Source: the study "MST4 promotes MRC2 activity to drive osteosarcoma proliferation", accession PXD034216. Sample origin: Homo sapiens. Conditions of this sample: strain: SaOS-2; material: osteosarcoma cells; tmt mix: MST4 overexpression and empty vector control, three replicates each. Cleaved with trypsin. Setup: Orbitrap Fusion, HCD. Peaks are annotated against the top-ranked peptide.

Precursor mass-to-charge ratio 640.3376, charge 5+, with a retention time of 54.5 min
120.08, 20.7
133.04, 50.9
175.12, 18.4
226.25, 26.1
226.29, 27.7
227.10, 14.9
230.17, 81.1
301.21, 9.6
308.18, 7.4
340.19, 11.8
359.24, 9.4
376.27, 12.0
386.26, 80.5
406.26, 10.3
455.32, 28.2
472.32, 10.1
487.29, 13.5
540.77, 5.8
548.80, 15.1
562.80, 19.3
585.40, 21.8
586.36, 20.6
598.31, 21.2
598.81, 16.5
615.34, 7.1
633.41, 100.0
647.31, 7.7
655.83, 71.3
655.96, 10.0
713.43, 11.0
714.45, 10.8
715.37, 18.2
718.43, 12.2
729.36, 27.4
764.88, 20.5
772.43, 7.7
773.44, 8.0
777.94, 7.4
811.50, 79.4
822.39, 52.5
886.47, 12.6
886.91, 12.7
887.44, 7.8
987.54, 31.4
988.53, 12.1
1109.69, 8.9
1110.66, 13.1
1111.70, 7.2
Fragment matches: y1 (175.12) | y3 (359.24) | y4 (472.32) | y5 (585.40) | y6 (714.45) | y7 (811.50) | y7^2 (406.26) | y9^2 (633.41) | y10^2 (713.43) | y11^2 (777.94) | b1 (301.21) | b2 (487.29) | b3 (586.36) | b4 (772.43) | b5 (886.47) | b6 (987.54) | b7^2 (562.80) | b8^2 (598.31) | b9^2 (655.83) | b10^2 (729.36) | b11^2 (764.88) | b12^2 (822.39) | b13^2 (886.91) | b9-NH3^2 (647.31) | int(PE) (227.10) | int(PEL) (340.19) | int(PK(+229.16)) (455.32) | immonium F (120.08) | immonium C(cam) (133.04) | tag ion (230.17)
Peptide: (+229.16)-AWVWNTHADFADEC(+57.02)PK(+229.16)PELLAIR
Confidence in the match: 99%
PTMs: a TMT 6/10/11-plex tag on the N-terminus, carbamidomethylation on C14 and a TMT 6/10/11-plex tag on K16 | Bonds covered: 20 of 22 | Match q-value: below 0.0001 | Protein: Ran-specific GTPase-activating protein (RANBP1, P43487) | Residues: 119-141 | Precursor neutral mass: 3196.652 Da | Order not shown by the fragments: P15-K16, A21-I22